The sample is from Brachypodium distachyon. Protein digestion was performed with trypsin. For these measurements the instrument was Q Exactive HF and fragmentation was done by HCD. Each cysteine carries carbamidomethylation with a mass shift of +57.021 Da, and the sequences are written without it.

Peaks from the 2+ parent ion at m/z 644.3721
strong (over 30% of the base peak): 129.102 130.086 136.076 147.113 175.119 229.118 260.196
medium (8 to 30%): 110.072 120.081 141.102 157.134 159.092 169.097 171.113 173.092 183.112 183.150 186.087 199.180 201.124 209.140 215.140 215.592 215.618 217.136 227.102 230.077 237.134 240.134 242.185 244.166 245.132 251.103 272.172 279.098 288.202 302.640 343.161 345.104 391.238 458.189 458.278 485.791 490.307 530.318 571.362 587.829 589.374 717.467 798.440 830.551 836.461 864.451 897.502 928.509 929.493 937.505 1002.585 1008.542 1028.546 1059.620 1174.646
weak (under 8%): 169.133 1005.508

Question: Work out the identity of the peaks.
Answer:
129.102 → y1-H2O
130.086 → y1-NH3
147.113 → y1
201.124 → a2
229.118 → b2
242.185 → y2-H2O
260.196 → y2
343.161 → b3
345.104 → int. DND
391.238 → y3
458.189 → b4
458.278 → int. KVVM
490.307 → y4
530.318 → y9++
587.829 → y10++
589.374 → y5
717.467 → y6
798.440 → b7
830.551 → y7
897.502 → b8
1028.546 → b9
1059.620 → y9
1174.646 → y10

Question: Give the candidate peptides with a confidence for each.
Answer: IDNDLKVVMIK
Conf.: high, 99%

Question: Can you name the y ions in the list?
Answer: y1, y2, y3, y4, y5, y6, y7, y9 and y10.

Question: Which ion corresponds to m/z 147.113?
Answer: For m/z 147.113, the assignment is y1: the last residue (K), charge 1+.